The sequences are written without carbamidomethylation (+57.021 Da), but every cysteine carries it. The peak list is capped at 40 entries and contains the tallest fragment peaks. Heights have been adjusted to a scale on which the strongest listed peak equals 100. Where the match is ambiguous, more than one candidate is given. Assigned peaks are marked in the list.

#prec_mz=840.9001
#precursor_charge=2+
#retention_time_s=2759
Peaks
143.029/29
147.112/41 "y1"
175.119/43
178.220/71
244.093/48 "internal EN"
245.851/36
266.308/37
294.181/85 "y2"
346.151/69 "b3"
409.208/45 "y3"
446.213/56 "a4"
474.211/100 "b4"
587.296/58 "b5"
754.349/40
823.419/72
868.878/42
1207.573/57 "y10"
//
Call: (-17.03)-QPHQIQENSVQDFK - 0.90
Modified residues: cyclisation to pyroglutamate on the N-terminus
Share of listed intensity explained: 60%
Cleavages seen: 6 of 13
From protein: Ubiquitin carboxyl-terminal hydrolase 33 (USP33, Q8TEY7)
Precursor neutral mass: 1679.786 Da

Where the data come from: Sampled organism(s): Homo sapiens. Conditions of this sample: material: retinal pigment epithelium, organelle-enriched fraction; clinical group: early AMD (Minnesota Grading System stage 2). Protease for the digest: trypsin. MS instrument: Orbitrap Fusion Lumos.